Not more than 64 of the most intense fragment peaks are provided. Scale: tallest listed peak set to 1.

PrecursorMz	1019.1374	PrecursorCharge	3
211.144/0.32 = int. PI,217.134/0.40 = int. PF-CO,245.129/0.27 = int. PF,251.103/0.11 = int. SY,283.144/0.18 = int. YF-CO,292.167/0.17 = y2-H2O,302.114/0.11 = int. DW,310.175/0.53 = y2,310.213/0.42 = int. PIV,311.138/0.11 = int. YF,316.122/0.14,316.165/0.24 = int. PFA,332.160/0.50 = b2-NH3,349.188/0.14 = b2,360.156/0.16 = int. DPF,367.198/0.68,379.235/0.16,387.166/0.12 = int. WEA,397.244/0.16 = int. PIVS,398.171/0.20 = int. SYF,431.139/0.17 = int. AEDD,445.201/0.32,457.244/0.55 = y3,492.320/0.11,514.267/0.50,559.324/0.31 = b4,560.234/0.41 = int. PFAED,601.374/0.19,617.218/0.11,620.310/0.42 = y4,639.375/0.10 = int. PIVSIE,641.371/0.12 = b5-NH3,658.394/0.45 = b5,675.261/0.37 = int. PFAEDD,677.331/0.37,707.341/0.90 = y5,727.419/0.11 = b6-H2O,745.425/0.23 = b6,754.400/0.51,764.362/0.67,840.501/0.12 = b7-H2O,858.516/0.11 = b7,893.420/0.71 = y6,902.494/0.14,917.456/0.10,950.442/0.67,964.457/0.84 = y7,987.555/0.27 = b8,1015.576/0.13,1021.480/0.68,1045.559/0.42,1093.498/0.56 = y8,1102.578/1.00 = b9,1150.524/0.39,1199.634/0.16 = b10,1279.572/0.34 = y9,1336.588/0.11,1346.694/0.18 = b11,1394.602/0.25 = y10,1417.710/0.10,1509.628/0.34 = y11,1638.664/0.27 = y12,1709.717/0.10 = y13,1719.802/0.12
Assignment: (+57.02)-KYPIVSIEDPFAEDDWEAWSYFYK
P(correct): 65%
Other possibilities: K(+57.02)YPIVSIEDPFAEDDWEAWSYFYK, probability 10%
Neutral mass: 3054.390 Da

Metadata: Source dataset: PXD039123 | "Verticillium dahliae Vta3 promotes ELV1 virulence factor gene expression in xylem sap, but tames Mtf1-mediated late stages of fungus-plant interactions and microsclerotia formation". Sample organism: Verticillium dahliae JR2. Sample details: strain: JR2; material: mycelium; medium: potato dextrose medium; time: 5 days growth; extract: GFP-Trap pull-down eluate. The peptides result from digestion with trypsin. Measured on Q Exactive HF. Fragment m/z values are singly charged equivalents where a charge could be assigned, and as recorded otherwise.